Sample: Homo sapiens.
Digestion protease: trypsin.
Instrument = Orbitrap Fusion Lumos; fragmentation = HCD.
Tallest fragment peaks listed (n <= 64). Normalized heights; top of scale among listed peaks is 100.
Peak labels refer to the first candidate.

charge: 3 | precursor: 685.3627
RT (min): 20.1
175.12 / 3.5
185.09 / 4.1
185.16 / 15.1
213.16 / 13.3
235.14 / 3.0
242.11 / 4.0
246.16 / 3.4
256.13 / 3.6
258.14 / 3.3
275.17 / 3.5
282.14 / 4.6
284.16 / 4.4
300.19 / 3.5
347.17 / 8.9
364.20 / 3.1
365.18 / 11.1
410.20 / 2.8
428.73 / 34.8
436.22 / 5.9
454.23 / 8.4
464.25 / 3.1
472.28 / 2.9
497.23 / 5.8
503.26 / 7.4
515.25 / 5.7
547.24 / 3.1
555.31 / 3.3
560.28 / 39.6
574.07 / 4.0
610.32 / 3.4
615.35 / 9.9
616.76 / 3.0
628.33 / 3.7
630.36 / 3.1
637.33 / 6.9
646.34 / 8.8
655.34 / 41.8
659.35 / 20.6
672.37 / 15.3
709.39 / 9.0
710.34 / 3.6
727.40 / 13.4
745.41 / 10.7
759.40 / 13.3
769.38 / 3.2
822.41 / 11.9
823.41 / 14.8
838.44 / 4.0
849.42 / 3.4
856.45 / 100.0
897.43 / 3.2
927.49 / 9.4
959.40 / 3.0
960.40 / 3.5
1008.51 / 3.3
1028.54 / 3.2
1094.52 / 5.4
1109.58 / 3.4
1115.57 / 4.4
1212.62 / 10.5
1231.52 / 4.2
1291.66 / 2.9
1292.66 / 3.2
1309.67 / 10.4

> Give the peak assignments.
275.17 (y2 +QK); 615.35 (y6); 672.37 (y7 +G); 759.40 (y8 +S); 856.45 (y9 +P); 428.73 (y9^2); 927.49 (y10 +A); 464.25 (y10^2); 1028.54 (y11 +T); 1115.57 (y12 +S); 1212.62 (y13 +P); 1309.67 (y14 +P); 655.34 (y14^2); 213.16 (b2 +LV); 300.19 (b3 +S); 472.28 (b5 +TA); 745.41 (b8 +TTA); 258.14 (y2-17); 838.44 (y9-18); 1291.66 (y14-18); 646.34 (y14-18^2); 555.31 (b6-18); 727.40 (b8-18); 1109.58 (b12-18); 185.16 (a2); 185.09 (internal PS); 242.11 (internal PSG); 256.13 (internal APS); 282.14 (internal PPS); 454.23 (internal PPSTA); 1292.66 (y14-18 M+1)

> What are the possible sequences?
LVSTATTAPPSTAPSGPGSVQK (99%)

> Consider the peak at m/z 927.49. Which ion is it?
Identity of m/z 927.49: y10 - the last 10 residues (APSGPGSVQK), charge 1+.